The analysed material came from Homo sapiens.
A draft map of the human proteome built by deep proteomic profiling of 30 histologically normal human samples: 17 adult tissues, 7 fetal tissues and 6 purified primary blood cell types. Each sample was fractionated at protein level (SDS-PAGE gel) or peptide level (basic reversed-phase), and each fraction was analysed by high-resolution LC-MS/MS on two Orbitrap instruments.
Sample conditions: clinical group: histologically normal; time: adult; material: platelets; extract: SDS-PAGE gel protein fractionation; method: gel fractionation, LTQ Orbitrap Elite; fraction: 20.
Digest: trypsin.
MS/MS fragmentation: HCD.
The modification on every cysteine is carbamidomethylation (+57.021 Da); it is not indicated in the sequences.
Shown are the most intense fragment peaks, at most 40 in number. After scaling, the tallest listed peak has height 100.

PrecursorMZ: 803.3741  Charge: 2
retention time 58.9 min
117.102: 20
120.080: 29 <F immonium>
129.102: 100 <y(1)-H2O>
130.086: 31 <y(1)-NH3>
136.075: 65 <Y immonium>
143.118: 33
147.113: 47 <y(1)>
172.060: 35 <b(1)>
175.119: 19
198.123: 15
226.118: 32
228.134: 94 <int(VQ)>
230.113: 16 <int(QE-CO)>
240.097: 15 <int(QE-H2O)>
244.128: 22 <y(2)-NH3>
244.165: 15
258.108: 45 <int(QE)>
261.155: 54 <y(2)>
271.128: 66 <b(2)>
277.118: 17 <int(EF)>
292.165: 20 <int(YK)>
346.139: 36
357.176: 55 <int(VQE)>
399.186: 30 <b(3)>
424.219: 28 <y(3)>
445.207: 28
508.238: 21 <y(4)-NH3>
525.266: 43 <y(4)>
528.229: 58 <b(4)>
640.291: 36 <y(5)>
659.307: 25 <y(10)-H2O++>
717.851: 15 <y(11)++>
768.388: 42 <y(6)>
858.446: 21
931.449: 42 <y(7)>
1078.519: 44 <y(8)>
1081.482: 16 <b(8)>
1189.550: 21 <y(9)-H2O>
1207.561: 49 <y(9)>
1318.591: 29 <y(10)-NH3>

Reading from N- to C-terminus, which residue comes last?
K (lysine).

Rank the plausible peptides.
* (ac)-EVQEFYKDTYNK, 0.99

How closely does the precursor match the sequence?
Referenced to the computed m/z of 803.3752, the error is -1.4 ppm.

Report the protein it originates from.
CD9 antigen (CD9, P21926), residues 120 to 131.

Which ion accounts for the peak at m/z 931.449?
m/z 931.449 is due to y(7), that is, the last 7 residues (YKDTYNK), charge 1+.